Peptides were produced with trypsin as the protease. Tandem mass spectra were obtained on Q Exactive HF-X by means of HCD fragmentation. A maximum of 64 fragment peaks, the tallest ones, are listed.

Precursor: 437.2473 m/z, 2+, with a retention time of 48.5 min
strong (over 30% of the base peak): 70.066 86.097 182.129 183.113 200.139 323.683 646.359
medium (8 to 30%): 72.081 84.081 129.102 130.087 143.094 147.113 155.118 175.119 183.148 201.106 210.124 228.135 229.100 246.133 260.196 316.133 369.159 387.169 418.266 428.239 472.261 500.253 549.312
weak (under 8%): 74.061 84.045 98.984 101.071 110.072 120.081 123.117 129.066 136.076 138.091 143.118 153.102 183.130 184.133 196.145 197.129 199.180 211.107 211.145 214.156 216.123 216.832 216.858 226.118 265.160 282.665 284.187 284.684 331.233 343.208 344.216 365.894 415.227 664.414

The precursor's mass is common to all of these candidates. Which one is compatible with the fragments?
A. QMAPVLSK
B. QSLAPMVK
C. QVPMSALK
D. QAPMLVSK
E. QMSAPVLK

Which one? C, QVPMSALK.

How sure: 99%
Fragment matches: 200.139 -> a2; 323.683 -> y6(2+); 86.097 -> imm(L/I); 646.359 -> y6; 70.066 -> imm(P); 147.113 -> y1; 387.169 -> int. PMSA; 129.102 -> y1-H2O; 210.124 -> b2-H2O; 418.266 -> y4; 84.081 -> imm(K-NH3); 72.081 -> imm(V); 130.087 -> y1-NH3; 228.135 -> b2; 201.106 -> int. PM-CO; 229.100 -> int. PM; 316.133 -> int. PMS; 428.239 -> prec-H2O(2+); 260.196 -> y2; 549.312 -> y5; 500.253 -> int. PMSAL; 84.045 -> imm(Q-NH3); 211.107 -> b2-NH3; 101.071 -> a1; 331.233 -> y3; 197.129 -> int. VP